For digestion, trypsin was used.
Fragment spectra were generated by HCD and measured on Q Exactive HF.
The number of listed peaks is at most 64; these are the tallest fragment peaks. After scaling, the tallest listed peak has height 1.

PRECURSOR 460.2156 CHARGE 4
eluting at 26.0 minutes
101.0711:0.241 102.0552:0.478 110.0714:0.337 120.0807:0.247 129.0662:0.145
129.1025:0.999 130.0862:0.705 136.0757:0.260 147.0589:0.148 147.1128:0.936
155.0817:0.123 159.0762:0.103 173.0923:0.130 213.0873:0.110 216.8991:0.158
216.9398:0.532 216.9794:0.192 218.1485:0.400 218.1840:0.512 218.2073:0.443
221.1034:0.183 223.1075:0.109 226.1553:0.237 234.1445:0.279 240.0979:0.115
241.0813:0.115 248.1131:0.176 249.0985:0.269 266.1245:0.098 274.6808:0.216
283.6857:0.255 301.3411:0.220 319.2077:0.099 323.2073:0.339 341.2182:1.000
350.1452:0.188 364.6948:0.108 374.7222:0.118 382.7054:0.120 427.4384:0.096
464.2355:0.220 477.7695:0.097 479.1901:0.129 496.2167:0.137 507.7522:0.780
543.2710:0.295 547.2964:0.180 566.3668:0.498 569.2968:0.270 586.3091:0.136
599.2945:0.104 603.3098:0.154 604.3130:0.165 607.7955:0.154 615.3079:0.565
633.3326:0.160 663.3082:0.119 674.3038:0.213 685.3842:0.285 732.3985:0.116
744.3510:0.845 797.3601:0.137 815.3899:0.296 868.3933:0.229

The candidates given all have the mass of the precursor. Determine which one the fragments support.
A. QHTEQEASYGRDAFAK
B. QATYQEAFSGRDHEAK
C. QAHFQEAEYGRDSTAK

QHTEQEASYGRDAFAK, choice A. Totals of matched b and y ions: 9 for A, 2 for B and 2 for C.

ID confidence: 99%
Fragment assignments: 129.10 is y1-18, 147.11 is y1, 507.75 is y9^2+, 130.09 is y1-17, 102.06 is imm E, 218.15 is y2, 110.07 is imm H, 543.27 is y10^2+, 249.10 is b2-17, 136.08 is imm Y, 120.08 is imm F, 101.07 is a1, 464.24 is y8^2+, 350.15 is b3-17, 248.11 is b2-18, 607.80 is y11^2+, 496.22 is b4, 479.19 is b4-17, 382.71 is y7^2+, 663.31 is y12-17^2+, 240.10 is b4-17^2+, 266.12 is b2
Probable second peptide in the scan: ERTLDEAPKPPK, charge 3, m/z 460.92; its peaks: 341.22 is y3, 566.37 is y5, 615.31 is b5, 744.35 is b6, 815.39 is b7